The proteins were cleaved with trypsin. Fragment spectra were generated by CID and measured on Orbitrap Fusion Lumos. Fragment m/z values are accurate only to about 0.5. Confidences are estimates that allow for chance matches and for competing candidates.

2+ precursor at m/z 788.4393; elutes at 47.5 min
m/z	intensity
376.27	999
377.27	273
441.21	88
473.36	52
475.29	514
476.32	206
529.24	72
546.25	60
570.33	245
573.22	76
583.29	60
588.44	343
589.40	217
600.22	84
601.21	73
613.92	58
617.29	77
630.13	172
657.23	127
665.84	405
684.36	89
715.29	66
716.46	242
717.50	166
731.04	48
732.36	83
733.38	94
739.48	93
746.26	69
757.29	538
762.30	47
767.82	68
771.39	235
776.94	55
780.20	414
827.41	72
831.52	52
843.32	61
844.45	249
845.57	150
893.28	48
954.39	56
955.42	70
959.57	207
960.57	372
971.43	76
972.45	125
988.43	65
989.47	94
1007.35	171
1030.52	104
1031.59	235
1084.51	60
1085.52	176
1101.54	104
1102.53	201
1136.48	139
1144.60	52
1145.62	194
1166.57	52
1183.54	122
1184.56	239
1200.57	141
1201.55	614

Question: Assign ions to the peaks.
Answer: {"y1": 376.27, "y1 isotope": 377.27, "y2": 475.29, "y2 isotope": 476.32, "b5-NH3": 529.24, "b5": 546.25, "y3-H2O": 570.33, "y3": 588.44, "b6-NH3": 600.22, "b6": 617.29, "y9++": 630.13, "y10++": 665.84, "b7-NH3": 715.29, "y4": 716.46, "b7": 732.36, "y5-NH3": 827.41, "b8-NH3": 843.32, "y5": 844.45, "y5 isotope": 845.57, "y6": 959.57, "b9-NH3": 971.43, "b9": 988.43, "y7": 1030.52, "b10-NH3": 1084.51, "b10": 1101.54, "y8": 1144.60, "b11-NH3": 1183.54, "b11": 1200.57}

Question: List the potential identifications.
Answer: VFANNADQQLVK[TMT6plex]
Assignment confidence: almost certain
Could also be: nothing close

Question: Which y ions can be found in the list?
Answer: y1, y2, y3, y4, y5, y6, y7, y8, y9 and y10.